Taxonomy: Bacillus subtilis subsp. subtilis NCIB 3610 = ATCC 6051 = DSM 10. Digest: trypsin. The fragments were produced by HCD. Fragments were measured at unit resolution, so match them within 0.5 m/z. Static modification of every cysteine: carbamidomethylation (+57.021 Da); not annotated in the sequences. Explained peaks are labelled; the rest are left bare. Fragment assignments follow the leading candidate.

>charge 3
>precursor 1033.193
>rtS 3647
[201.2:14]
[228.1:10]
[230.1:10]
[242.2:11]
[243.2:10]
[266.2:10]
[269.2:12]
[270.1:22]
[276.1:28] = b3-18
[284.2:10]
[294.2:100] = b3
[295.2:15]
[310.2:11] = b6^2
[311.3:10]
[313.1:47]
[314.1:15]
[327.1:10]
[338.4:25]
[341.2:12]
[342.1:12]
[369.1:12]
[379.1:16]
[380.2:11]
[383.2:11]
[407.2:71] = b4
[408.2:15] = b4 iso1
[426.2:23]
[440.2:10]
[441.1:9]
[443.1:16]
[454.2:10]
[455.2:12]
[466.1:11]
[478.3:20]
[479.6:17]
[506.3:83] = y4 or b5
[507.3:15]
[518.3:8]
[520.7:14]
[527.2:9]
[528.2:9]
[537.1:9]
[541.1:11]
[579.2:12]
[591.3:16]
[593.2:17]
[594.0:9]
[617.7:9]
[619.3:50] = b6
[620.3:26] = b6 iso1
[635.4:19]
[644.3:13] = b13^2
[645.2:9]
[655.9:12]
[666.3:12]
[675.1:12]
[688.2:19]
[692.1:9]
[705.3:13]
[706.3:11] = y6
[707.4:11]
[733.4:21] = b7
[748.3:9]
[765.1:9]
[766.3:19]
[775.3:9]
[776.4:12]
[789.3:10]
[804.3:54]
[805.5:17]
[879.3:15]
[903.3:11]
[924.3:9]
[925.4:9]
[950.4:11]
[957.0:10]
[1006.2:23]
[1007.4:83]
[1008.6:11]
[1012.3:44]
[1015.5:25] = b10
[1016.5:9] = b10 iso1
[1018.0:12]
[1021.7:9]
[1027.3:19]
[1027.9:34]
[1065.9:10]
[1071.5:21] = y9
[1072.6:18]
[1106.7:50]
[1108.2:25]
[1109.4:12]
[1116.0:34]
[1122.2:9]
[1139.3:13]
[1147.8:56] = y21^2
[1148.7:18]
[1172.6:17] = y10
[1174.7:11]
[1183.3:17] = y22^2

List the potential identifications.
HGVIVINAPNGNTISTAEHTFAM[+15.9949]ISSLMR
Conf.: 85%
Also possible: HGVIVINAPNGNTISTAEHTFAMISSLM[+15.9949]R (prob. 15%)

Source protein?
D-3-phosphoglycerate dehydrogenase (serA, P35136), residues 84 to 112.